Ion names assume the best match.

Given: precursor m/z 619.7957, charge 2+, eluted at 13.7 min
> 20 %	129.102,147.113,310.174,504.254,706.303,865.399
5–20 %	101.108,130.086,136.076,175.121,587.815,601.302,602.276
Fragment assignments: 101.11 -> a1+, 129.10 -> y1-H2O+, 130.09 -> y1-NH3+, 136.08 -> imm Y, 147.11 -> y1+, 310.17 -> y2+, 706.30 -> y6+
Likeliest peptide: KASM(+15.99)VHSGDYK
Posterior probability: 90%
Could also be: none
Explained intensity: 71%; Cleavages seen: 3 of 10; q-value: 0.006; Taxon: Streptococcus pneumoniae; Precursor neutral mass: 1237.577 Da; Residues the ladder does not order: K1-V5, H6-D9

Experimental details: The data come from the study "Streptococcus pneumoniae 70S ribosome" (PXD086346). Sample organism: Streptococcus pneumoniae TIGR4. Recorded for this sample: strain: TIGR4; material: purified 70S ribosome; extract: in-gel trypsin digest, three gel slices. The protease here was trypsin. The experiment used Q Exactive HF as its mass spectrometer.